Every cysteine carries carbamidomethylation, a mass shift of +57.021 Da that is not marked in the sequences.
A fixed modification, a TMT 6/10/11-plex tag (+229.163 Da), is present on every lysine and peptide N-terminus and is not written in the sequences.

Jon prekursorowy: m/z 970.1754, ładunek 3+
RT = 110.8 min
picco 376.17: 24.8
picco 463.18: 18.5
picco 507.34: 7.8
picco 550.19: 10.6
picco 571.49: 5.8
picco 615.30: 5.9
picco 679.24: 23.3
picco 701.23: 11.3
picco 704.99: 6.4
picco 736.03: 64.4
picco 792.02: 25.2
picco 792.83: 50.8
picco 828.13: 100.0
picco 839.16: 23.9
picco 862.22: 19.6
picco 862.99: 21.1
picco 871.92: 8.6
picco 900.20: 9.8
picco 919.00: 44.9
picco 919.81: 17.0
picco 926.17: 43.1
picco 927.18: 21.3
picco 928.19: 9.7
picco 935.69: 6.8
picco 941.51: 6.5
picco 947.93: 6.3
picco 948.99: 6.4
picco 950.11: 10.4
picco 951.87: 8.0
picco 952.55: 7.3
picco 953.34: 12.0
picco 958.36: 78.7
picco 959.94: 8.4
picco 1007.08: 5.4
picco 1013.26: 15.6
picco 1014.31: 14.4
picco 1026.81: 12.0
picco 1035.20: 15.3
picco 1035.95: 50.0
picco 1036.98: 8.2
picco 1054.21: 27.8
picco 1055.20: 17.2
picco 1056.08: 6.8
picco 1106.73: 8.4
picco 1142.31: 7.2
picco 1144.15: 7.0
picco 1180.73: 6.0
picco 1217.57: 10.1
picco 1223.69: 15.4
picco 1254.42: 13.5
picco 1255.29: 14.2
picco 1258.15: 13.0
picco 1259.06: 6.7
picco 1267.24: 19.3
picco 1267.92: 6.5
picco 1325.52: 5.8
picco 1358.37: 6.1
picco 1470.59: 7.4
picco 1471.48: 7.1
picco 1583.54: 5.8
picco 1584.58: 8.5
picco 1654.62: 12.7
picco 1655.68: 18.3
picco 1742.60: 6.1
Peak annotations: y1 +K = 376.17, y2 +S = 463.18, y3 +S = 550.19, y4 +E = 679.24, y5 +C = 839.16, y6 +S = 926.17, y7 +Q = 1054.21, y9 +SL = 1254.42, y10 +A = 1325.52, b4 = 701.23, b6 +QA = 900.20, b7 +I = 1013.26, b8 +E = 1142.31, b9 2+ +S = 615.30, b11 +QI = 1470.59, b11 2+ = 736.03, b12 +L = 1583.54, b12 2+ = 792.83, b13 +A = 1654.62, b13 2+ = 828.13, b17 2+ = 1035.95, b20 2+ +CES = 1223.69, b21 2+ +S = 1267.24, b14-H2O 2+ = 862.22, b15-H2O 2+ = 919.00, b21-H2O 2+ = 1258.15, y6 M+1 = 927.18, y7 M+1 = 1055.20, b11 M+1 = 1471.48
Candidate: DAWVQAIESQILASLQSCESSK (almost certain)
PTMs: only the fixed ones; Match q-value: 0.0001; Protein match: Arf-GAP with GTPase, ANK repeat and PH domain-containing protein 1 (Agap1, Q8BXK8); Protein's organism: Mus musculus; Measured neutral mass: 2907.504 Da

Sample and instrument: This one is from Mus musculus. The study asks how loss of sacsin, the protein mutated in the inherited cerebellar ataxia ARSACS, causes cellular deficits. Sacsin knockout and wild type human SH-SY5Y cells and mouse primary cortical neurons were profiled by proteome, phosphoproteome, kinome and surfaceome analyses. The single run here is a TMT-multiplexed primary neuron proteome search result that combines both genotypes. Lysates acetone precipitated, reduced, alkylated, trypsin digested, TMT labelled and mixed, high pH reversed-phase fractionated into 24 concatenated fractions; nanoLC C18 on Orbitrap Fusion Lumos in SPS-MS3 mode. Enzymatic digestion was performed using trypsin. Dissociation method: CID. Expect fragment mass errors of up to 0.5 m/z.